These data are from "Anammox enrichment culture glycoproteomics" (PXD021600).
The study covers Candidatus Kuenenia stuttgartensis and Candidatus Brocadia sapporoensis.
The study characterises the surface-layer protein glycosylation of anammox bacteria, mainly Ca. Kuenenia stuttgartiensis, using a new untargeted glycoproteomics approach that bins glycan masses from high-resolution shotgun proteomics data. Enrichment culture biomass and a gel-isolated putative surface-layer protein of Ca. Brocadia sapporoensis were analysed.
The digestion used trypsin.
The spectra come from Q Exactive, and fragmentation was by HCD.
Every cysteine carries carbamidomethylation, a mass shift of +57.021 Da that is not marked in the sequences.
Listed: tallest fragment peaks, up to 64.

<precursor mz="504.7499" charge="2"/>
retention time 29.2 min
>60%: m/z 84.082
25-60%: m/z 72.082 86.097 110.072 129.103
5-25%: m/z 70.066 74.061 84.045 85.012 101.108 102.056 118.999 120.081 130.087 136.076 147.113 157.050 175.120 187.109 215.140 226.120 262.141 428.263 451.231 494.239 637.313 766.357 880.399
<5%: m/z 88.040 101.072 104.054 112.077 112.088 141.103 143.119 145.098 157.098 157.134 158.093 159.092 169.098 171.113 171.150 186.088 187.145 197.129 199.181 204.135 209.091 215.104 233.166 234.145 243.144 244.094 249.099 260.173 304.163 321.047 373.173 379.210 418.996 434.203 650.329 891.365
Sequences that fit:
  KNEWFER: high
Modifications: none; Molecular formula: C46H65N13O13; Calculated mass: 1007.4825 Da; Precursor mass error: +2.7 ppm; Bond coverage: 6 of 6; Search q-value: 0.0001
Assignments: 84.05 imm. E-H2O, 84.08 imm. K-NH3, 101.11 a1, 102.06 imm. E, 112.09 imm. R-NH3, 120.08 imm. F, 158.09 y1-NH3, 159.09 imm. W, 175.12 y1, 226.12 b2-NH3, 243.14 b2, 304.16 y2, 434.20 y3-NH3, 451.23 y3, 637.31 y4, 766.36 y5, 880.40 y6